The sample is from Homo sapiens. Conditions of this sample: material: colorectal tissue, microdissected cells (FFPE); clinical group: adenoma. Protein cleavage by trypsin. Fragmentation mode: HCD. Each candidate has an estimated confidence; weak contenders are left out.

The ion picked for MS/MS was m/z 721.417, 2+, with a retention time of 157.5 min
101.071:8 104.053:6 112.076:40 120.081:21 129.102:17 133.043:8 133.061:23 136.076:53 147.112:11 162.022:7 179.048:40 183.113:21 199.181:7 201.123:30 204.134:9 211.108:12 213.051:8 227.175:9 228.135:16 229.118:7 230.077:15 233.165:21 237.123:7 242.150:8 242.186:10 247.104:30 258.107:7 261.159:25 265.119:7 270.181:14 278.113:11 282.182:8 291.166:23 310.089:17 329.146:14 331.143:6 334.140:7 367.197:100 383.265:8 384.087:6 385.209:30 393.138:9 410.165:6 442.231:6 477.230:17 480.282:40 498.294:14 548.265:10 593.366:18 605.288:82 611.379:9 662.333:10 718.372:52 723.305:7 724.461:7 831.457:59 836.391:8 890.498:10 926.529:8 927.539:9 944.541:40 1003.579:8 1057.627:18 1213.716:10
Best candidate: (ac)-DVKLLLLGAGESGK [0.98]
Modified residues: acetylation on the N-terminus | Molecular formula: C64H112N16O21 | Calculated mass: 1440.8188 Da | Share of listed intensity explained: 53% | Bonds covered: 11 of 13 | From protein: Guanine nucleotide-binding protein G(o) subunit alpha (GNAO1, P09471) | Order not fixed by the main ion series: D1-V2, G10-E11
Interpreted peaks: 129.102 (y1-18), 147.112 (y1), 199.181 (int(LL-28)), 204.134 (y2), 227.175 (int(LL)), 229.118 (a2), 242.150 (int(LGA)), 242.186 (int(KL)), 258.107 (int(AGE)), 291.166 (y3), 367.197 (b3-18), 385.209 (b3), 477.230 (y5), 480.282 (b4-18), 498.294 (b4), 548.265 (y6), 593.366 (y12^2), 605.288 (y7), 611.379 (b5), 718.372 (y8), 724.461 (b6), 831.457 (y9), 926.529 (y10-18), 927.539 (y10-18 13C), 944.541 (y10), 1057.627 (y11)